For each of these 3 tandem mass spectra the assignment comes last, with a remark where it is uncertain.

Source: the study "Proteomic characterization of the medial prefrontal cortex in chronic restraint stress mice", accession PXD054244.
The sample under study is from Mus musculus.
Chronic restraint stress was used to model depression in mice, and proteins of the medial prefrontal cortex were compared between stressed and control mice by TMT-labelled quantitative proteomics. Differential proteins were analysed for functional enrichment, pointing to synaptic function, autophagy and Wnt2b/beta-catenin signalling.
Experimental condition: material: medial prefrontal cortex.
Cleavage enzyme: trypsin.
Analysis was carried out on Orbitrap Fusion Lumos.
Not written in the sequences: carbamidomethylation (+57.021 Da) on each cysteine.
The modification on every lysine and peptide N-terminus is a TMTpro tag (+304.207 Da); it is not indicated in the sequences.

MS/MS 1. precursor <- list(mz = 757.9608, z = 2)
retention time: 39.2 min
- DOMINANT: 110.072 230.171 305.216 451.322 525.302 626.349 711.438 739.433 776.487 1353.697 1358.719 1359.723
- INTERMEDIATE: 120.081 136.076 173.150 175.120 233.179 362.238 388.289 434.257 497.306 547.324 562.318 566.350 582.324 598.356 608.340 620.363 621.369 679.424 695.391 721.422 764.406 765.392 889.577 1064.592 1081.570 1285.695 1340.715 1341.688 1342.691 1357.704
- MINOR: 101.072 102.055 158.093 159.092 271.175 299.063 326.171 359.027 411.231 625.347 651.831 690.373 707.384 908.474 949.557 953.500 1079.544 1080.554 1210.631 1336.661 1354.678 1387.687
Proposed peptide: GYTIPIDK [uncertain]; or GYTIPLDK [uncertain]
These differ only by I and L, which have the same mass.
Neutral mass: 1513.907 Da
Ion assignments (first sequence): Y immonium (136.076), cleaved tag (305.216), int(PID) (326.171), b1 (362.238), y1 (451.322), a2 (497.306), b2 (525.302), y2 (566.350), a3 (598.356), b3-H2O (608.340), b3 (626.349), a4 (711.438), b4-H2O (721.422), b4 (739.433), y4 (776.487), y5 (889.577), b7 (1064.592)

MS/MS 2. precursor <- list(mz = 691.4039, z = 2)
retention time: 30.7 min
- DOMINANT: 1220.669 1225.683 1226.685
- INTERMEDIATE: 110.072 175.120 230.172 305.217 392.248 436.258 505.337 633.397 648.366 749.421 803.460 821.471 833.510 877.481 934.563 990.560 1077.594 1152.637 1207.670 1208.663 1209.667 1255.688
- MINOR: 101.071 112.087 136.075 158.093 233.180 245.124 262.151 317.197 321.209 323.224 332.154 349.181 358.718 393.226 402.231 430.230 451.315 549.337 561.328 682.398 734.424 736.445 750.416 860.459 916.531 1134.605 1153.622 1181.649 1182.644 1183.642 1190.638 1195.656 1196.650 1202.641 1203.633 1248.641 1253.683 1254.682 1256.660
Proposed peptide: SLQTSLVSSR [secure]
Modifications: only the fixed ones
Mass error: +2.5 ppm
Matched intensity: 30%
Cleavages seen: 9 of 9
Neutral mass: 1380.793 Da
Ion assignments: Q immonium (101.071), R-NH3 immonium (112.087), y1-NH3 (158.093), y1 (175.120), y2-NH3 (245.124), y2 (262.151), cleaved tag (305.217), y3-NH3 (332.154), y3 (349.181), b1 (392.248), y8-H2O(2+) (430.230), b2 (505.337), y5 (561.328), b3 (633.397), y6 (648.366), prec-H2O(2+) (682.398), b4 (734.424), y7 (749.421), b5-H2O (803.460), b5 (821.471), y8-NH3 (860.459), y8 (877.481), b6-H2O (916.531), b6 (934.563), y9 (990.560), b9-NH3 (1190.638), b9 (1207.670)

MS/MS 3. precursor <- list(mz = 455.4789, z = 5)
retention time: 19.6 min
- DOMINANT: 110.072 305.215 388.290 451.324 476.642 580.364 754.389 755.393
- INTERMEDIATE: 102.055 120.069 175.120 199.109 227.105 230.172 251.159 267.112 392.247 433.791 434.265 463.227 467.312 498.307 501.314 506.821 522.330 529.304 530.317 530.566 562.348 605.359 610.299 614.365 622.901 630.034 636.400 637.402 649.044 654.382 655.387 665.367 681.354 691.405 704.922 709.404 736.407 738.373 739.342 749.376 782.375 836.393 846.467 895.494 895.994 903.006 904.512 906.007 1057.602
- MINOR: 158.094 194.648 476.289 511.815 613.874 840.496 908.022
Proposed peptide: EKEKHEEK [probable]; or EEKHKEEK [outside chance]
Another sequence also explains some of the peaks.
Modifications: only the fixed ones
Mass error: +2.1 ppm
Matched intensity: 41%
Cleavages seen: 7 of 7
Neutral mass: 2272.358 Da
Ion assignments (first sequence): E immonium (102.055), H immonium (110.072), cleaved tag (305.215), b2(2+) (433.791), b1 (434.265), y1 (451.324), b4(3+) (476.642), b3(2+) (498.307), b5(3+) (522.330), y2-H2O (562.348), y2 (580.364), y3-H2O (691.405), y3 (709.404), y4 (846.467)